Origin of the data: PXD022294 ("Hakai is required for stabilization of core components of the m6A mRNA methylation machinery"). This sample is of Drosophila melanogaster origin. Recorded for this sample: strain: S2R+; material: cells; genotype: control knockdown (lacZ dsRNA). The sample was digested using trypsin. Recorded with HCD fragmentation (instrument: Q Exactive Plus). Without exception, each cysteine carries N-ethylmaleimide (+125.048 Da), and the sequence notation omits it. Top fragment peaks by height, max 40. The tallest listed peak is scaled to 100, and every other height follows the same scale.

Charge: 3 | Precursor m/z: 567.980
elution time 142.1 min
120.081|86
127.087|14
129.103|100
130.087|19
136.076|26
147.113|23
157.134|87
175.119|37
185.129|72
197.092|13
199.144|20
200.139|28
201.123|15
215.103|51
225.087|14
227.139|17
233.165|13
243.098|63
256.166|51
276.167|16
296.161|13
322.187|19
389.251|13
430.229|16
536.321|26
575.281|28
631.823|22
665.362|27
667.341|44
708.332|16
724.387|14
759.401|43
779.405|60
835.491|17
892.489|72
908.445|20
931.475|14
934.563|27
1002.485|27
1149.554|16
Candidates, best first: {"ALALALFGGESKNPGEK": "firm, 99%"}
Modified residues: none
Explained intensity: 49%
Protein match: DNA replication licensing factor Mcm2 (Mcm2, P49735)
Species: Drosophila melanogaster
Annotation:
  129.103 y1-H2O
  157.134 a2
  120.081 imm. F
  185.129 b2
  256.166 b3
  667.341 y13^2
  759.401 y7
  575.281 y11^2
  1002.485 y10
  147.113 y1
  631.823 y12^2
  130.087 y1-NH3
  1149.554 y11
  430.229 y4